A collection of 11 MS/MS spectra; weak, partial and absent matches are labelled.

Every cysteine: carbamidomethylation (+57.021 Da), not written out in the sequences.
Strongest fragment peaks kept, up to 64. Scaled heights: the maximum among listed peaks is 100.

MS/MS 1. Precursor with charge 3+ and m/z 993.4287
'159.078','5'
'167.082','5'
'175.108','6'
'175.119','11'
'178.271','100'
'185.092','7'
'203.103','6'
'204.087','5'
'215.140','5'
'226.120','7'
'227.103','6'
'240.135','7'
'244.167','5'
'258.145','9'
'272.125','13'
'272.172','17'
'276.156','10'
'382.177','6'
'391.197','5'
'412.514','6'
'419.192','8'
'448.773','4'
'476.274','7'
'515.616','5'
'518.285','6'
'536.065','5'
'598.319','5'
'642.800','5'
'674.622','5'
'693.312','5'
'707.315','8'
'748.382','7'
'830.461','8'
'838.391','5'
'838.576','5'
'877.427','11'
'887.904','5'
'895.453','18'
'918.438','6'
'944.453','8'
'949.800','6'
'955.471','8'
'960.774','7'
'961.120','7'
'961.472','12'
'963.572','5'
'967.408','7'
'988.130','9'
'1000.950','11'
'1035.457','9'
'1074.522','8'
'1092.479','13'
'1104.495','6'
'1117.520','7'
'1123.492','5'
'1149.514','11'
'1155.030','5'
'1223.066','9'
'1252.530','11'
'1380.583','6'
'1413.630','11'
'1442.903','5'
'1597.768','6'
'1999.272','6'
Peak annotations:
175.108	a2
185.092	b2-H2O
203.103	b2
258.145	y2-H2O
272.125	b3-H2O
276.156	y2
382.177	internal SFF
419.192	b4-H2O
476.274	y4
748.382	y7
877.427	y8
887.904	y15++
960.774	prec-H3PO4+++
961.120	prec-H3PO4+++ 13C
1000.950	y17++
1035.457	y18-H3PO4++
1092.479	y19-H3PO4++
1123.492	y10
1252.530	y11
1380.583	y12
What it could be:
#1 TTSFFLNS[Phospho]PEKEHQEMDEGSQSLEK [99%]
Bonds covered: 10 of 24

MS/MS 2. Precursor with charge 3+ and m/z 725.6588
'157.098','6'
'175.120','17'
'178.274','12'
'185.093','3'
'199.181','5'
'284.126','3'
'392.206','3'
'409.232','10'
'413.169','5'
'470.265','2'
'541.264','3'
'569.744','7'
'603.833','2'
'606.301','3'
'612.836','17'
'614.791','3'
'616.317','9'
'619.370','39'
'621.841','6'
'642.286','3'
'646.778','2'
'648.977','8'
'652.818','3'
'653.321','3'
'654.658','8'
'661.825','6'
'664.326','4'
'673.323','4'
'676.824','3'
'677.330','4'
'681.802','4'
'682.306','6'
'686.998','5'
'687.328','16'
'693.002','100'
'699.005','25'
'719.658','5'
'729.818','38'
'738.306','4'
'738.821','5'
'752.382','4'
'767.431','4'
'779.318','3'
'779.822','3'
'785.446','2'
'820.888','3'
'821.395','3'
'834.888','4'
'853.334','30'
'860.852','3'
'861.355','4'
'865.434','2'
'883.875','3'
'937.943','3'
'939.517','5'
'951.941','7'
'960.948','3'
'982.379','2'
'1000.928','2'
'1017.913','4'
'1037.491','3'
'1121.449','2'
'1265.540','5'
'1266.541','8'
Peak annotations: none
What it could be: no reliable match

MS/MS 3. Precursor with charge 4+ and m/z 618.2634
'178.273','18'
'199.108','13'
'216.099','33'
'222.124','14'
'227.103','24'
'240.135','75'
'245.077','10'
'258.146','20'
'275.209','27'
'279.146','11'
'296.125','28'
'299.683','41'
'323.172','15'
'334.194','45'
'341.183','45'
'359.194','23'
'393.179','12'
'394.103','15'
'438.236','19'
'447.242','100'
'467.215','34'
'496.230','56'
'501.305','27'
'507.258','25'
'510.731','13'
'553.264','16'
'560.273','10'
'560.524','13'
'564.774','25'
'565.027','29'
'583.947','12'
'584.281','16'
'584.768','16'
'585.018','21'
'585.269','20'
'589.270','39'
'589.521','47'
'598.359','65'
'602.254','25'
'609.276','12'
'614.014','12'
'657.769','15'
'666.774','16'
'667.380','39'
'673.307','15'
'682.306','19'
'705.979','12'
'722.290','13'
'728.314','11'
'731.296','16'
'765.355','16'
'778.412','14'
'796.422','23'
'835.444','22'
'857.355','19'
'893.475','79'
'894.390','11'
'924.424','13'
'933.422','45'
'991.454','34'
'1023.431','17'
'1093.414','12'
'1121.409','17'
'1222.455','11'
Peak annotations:
199.108	internal TP
227.103	internal EP
240.135	b2-H2O
245.077	internal ED
258.146	b2
275.209	y2
299.683	y5++
334.194	y6-H3PO4++
341.183	b3-H2O
359.194	b3
394.103	internal PES[Phospho]
438.236	b4-H2O
447.242	y8-H3PO4++
496.230	y8++
501.305	y4
598.359	y5
602.254	b10-H2O++
614.014	prec-NH3++++
666.774	b11-H2O++
667.380	y6-H3PO4
728.314	internal PKEEDE
731.296	b12-H2O++
765.355	y6
796.422	y7-H3PO4
893.475	y8-H3PO4
991.454	y8
What it could be:
#1 EKTPS[Phospho]PKEEDEEPES[Phospho]PPEKK [75%]
#2 EKT[Phospho]PSPKEEDEEPES[Phospho]PPEKK [10%]

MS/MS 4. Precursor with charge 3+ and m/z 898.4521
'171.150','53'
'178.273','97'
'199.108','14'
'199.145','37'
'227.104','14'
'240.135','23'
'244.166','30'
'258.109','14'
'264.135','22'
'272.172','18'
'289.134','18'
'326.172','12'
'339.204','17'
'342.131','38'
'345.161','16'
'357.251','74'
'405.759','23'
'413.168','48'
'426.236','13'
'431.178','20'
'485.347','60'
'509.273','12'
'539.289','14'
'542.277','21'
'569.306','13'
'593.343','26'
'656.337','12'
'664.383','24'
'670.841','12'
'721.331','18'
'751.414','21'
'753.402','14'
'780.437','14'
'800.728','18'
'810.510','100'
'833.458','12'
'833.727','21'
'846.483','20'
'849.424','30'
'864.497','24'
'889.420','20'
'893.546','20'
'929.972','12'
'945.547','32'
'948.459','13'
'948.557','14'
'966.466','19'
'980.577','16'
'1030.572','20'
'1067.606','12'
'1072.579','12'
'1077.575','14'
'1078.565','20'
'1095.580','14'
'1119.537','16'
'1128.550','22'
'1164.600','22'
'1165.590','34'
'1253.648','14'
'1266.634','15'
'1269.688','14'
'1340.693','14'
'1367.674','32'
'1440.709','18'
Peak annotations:
171.150	a2
199.108	internal PE-CO
199.145	b2
227.104	internal PE
326.172	internal PEV
339.204	b4-H2O
357.251	y3
405.759	y7++
485.347	y4
539.289	b12-H2O++
593.343	b6
664.383	b7
670.841	b15++
751.414	b8
810.510	y7
846.483	b9-H2O
864.497	b9
893.546	y8-H3PO4
980.577	y9-H3PO4
1067.606	y10-H3PO4
1077.575	b12-H2O
1078.565	y9
1095.580	b12
1119.537	y22++
1164.600	b13-H2O
1165.590	y10
1253.648	b14
1266.634	y11
1340.693	b15
1440.709	y13
What it could be:
#1 VVASVHASISGSSASSTSST[Phospho]PEVKPLK [95%]
Bonds covered: 15 of 26

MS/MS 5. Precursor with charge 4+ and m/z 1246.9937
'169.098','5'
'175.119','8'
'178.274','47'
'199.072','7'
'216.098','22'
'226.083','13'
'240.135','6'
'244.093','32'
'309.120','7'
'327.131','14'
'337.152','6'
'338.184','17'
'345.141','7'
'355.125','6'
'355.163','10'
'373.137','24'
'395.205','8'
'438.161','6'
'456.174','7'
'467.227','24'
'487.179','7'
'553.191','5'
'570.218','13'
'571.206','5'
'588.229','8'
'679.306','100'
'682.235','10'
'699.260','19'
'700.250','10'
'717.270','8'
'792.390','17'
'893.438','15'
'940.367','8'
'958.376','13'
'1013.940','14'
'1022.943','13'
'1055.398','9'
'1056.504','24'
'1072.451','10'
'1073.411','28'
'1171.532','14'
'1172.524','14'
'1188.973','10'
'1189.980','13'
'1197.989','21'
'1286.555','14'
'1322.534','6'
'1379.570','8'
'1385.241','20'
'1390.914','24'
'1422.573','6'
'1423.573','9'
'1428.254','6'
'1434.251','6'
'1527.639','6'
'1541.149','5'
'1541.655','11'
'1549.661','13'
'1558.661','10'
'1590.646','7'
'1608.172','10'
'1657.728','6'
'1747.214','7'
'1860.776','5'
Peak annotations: none
What it could be: no reliable match

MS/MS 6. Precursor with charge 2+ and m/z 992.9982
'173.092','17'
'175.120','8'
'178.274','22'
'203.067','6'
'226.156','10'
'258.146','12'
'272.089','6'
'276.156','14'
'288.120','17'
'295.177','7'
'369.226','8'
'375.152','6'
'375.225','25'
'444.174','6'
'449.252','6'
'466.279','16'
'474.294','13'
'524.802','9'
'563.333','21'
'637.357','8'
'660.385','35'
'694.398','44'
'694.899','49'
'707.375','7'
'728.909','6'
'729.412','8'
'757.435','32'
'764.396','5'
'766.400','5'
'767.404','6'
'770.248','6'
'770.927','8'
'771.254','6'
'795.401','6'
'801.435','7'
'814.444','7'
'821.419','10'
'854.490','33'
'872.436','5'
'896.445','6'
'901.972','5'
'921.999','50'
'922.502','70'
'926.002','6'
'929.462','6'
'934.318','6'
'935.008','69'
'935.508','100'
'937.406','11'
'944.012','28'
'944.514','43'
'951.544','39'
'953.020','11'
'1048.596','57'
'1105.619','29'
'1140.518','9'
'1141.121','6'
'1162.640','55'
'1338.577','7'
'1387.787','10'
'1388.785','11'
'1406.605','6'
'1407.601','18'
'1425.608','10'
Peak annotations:
175.120	y1
369.226	y3
449.252	y4-NH3
466.279	y4
524.802	y10++
563.333	y5
637.357	y13-NH3++
660.385	y6
694.398	y14++
694.899	y14++ 13C
728.909	y15-H3PO4++
729.412	y15-H3PO4++ 13C
757.435	y7
854.490	y8
937.406	b9
944.012	prec-H3PO4++
944.514	prec-H3PO4++ 13C
951.544	y9
1048.596	y10
1105.619	y11
1162.640	y12
1387.787	y14
1388.785	y14 13C
What it could be:
#1 LESTS[Phospho]PKGGPPPPPPPPPR [90%]
#2 LES[Phospho]TSPKGGPPPPPPPPPR [5%]
Bonds covered: 12 of 18

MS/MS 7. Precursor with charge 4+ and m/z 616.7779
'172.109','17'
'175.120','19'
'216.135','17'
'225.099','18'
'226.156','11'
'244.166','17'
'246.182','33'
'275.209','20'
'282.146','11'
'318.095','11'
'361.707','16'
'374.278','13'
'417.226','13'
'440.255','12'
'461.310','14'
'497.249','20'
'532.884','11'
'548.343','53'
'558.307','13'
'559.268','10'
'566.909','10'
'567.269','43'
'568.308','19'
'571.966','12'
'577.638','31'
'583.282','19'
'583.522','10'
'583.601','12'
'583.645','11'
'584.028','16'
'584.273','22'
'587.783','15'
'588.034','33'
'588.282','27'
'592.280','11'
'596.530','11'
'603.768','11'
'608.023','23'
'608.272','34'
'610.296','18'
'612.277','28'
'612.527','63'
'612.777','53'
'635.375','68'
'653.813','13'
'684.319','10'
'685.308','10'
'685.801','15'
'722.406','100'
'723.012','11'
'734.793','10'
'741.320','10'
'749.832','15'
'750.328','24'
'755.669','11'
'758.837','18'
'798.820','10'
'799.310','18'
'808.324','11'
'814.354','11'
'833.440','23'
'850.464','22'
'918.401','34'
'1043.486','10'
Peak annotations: none
What it could be: no confident match

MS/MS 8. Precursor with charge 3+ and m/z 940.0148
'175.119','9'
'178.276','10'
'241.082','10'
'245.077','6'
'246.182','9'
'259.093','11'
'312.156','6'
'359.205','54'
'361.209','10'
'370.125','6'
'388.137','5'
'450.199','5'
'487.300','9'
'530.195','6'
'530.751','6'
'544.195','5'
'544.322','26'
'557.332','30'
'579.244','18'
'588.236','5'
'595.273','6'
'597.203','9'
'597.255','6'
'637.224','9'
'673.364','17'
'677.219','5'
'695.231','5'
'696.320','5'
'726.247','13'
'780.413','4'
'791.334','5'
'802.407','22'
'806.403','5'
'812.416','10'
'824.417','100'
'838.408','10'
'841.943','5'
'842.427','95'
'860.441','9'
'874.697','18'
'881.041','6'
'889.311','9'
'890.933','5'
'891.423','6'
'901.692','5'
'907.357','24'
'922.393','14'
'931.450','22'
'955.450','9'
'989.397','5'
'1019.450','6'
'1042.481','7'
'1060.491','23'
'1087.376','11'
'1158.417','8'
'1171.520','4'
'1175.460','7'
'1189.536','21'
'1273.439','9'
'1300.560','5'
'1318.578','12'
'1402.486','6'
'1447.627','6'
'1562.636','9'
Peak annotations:
175.119	y1
241.082	internal EE-H2O
245.077	internal DE
259.093	internal EE
359.205	y3
370.125	internal EEE-H2O
388.137	internal EEE
487.300	y4
530.751	y9++
544.195	b9-H3PO4++
544.322	y5
595.273	y10++
597.203	b5
637.224	b11-H3PO4++
673.364	y6
726.247	b6
791.334	b7-H3PO4
802.407	y7
889.311	b7
907.357	prec-H3PO4+++
931.450	y8
1042.481	y9-H2O
1060.491	y9
1087.376	b9-H3PO4
1158.417	b10-H3PO4
1171.520	y10-H2O
1189.536	y10
1273.439	b11-H3PO4
1300.560	y11-H2O
1318.578	y11
1402.486	b12-H3PO4
1447.627	y12
1562.636	y13
What it could be:
#1 GRS[Phospho]TDEYS[Phospho]EADEEEEEEEGKPSR [70%]
#2 GRST[Phospho]DEYS[Phospho]EADEEEEEEEGKPSR [25%]

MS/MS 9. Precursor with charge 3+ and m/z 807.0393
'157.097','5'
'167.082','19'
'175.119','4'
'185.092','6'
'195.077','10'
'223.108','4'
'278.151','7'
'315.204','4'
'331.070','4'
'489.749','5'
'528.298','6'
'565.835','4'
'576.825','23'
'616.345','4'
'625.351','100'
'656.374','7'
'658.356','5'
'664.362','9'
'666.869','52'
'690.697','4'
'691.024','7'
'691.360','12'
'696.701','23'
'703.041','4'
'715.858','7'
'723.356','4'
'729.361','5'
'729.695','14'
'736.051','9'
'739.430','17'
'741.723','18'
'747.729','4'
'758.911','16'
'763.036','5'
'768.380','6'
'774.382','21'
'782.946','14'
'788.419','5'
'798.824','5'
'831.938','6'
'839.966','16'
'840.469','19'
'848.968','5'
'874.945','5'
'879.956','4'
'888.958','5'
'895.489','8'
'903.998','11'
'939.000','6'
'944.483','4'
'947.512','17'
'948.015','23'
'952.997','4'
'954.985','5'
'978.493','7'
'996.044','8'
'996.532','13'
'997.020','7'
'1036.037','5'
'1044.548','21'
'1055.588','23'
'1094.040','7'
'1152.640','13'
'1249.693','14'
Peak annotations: none
What it could be: unknown

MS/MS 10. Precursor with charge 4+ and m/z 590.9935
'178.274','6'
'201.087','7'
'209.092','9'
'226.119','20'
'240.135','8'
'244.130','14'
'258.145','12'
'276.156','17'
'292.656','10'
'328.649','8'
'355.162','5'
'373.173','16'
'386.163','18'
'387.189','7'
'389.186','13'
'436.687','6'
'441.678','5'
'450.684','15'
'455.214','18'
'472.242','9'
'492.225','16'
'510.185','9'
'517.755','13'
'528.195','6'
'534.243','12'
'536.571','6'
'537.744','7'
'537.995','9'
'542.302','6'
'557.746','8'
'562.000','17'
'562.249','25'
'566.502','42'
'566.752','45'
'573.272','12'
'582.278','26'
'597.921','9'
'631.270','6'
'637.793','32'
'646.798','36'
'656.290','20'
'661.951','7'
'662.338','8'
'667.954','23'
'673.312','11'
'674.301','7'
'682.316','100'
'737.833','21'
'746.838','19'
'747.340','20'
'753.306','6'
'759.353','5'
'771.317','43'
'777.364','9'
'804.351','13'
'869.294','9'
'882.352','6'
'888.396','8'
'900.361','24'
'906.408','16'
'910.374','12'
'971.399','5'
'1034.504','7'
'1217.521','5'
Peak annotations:
201.087	internal EA
226.119	b2-H2O
244.130	b2
258.145	y2-H2O
276.156	y2
328.649	b6-H3PO4++
355.162	b3-H2O
373.173	b3
386.163	b7-H3PO4++
387.189	y3-H2O
389.186	y6++
450.684	b8-H3PO4++
455.214	y11+++
472.242	b4
517.755	y8++
534.243	y4
536.571	y13+++
566.502	prec-H3PO4++++
566.752	prec-H3PO4++++ 13C
573.272	y9-H2O++
582.278	y9++
637.793	y10-H2O++
646.798	y10++
656.290	b6-H3PO4
662.338	y5
673.312	y11-H2O++
682.316	y11++
737.833	y12-H2O++
746.838	y12++
747.340	y12++ 13C
759.353	y6-H2O
771.317	b7-H3PO4
777.364	y6
804.351	y13++
869.294	b7
888.396	y7-H2O
900.361	b8-H3PO4
906.408	y7
971.399	b9-H3PO4
1034.504	y8
What it could be:
#1 DKEVS[Phospho]DDEAEEKEDKEEEK [99%]
Bonds covered: 14 of 18

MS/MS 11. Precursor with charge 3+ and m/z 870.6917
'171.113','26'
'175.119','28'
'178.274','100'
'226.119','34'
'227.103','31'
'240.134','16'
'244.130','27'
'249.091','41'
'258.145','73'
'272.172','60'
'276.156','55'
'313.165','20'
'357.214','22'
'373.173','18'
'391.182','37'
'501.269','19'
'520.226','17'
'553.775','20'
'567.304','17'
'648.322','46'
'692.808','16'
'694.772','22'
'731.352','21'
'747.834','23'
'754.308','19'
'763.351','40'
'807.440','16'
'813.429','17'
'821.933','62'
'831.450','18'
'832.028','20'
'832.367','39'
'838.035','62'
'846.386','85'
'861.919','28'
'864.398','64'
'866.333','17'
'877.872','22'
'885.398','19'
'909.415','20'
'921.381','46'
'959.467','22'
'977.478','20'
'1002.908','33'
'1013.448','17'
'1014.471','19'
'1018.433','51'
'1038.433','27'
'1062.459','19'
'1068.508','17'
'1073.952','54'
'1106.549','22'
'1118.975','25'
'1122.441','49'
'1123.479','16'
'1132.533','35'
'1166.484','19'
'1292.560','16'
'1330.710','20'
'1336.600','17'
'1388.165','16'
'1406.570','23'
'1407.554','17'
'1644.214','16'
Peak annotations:
171.113	internal LG
226.119	b2-H2O
227.103	b2-NH3
244.130	b2
258.145	y2-H2O
276.156	y2
357.214	b3
373.173	y3-H2O
391.182	y3
501.269	b5
520.226	y4
553.775	y9-H2O++
648.322	y5
694.772	b14-H3PO4++
731.352	b7
747.834	y13-H3PO4++
763.351	y6
838.035	prec-H3PO4+++
846.386	b8
864.398	y7
885.398	b9-H2O
959.467	y8-H2O
977.478	y8
1018.433	b10
1106.549	y9-H2O
1118.975	b21-H3PO4++
1336.600	y11-H2O
What it could be:
#1 KDLGSTEDGDGT[Phospho]DDFLTDKEDEK [80%]
#2 KDLGSTEDGDGTDDFLT[Phospho]DKEDEK [20%]

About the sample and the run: The study's record names Saccharomyces cerevisiae and Homo sapiens. The measurements were made on Orbitrap Fusion Lumos.